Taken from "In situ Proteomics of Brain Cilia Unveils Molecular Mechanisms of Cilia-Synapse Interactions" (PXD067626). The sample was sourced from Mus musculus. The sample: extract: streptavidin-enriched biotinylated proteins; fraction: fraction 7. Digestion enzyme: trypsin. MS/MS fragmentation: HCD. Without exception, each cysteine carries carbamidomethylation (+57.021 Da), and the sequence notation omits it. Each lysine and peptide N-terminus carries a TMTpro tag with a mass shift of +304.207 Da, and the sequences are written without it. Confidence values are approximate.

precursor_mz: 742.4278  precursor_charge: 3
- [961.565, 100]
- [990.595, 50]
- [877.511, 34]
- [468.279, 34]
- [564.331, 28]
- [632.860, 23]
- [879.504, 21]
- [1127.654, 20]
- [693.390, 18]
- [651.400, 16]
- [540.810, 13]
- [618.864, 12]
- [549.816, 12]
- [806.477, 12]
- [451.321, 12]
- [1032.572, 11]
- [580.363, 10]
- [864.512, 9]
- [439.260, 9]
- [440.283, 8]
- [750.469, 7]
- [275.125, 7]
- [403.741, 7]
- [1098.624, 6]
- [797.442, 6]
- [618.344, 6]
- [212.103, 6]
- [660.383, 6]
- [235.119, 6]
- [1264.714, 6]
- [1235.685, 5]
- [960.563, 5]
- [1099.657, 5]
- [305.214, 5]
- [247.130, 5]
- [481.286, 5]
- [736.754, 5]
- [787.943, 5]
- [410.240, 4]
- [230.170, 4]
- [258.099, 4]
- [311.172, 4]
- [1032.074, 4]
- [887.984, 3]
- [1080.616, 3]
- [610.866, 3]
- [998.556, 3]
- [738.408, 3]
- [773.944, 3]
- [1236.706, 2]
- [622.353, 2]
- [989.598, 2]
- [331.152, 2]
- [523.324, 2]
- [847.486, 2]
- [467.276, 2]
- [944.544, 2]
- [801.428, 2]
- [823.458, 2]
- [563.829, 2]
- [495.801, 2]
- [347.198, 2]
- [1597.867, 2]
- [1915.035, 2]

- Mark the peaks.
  {"internal-PN": 212.103, "internal-HP": 235.119, "internal-HH-CO": 247.130, "internal-HH": 275.125, "whole tag": 305.214, "internal-PNV": 311.172, "internal-PGAIA": 410.240, "a1": 440.283, "y1": 451.321, "b1": 468.279, "y6(2+)": 481.286, "internal-PGAIAI": 523.324, "y7-H2O(2+)": 540.810, "y7(2+)": 549.816, "b8(2+)": 564.331, "y2": 580.363, "y8(2+)": 618.344, "b3": 622.353, "b9(2+)": 632.860, "y3": 651.400, "b4": 693.390, "parent-NH3(3+)": 736.754, "b11(2+)": 738.408, "y4": 750.469, "b12(2+)": 787.943, "b5": 806.477, "b13(2+)": 823.458, "y5-NH3": 847.486, "y5": 864.512, "b6": 877.511, "y14(2+)": 879.504, "b14(2+)": 887.984, "y6-NH3": 944.544, "y6": 961.565, "b7": 990.595, "y7-H2O": 1080.616, "y7": 1098.624, "a8": 1099.657, "b8": 1127.654, "y8": 1235.685, "b9": 1264.714}

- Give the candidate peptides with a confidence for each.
  1. YPGAIAIHHPNVAEK | near certain

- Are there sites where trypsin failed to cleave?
  None present.

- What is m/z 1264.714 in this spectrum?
  That's b9 at m/z 1264.714, in other words the first 9 residues (YPGAIAIHH), charge 1+.

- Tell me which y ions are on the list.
  y1, y2, y3, y4, y5, y6, y7, y8 and y14.

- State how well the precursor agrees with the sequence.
  Using the theoretical m/z of 742.4277, one obtains an error of +0.1 ppm.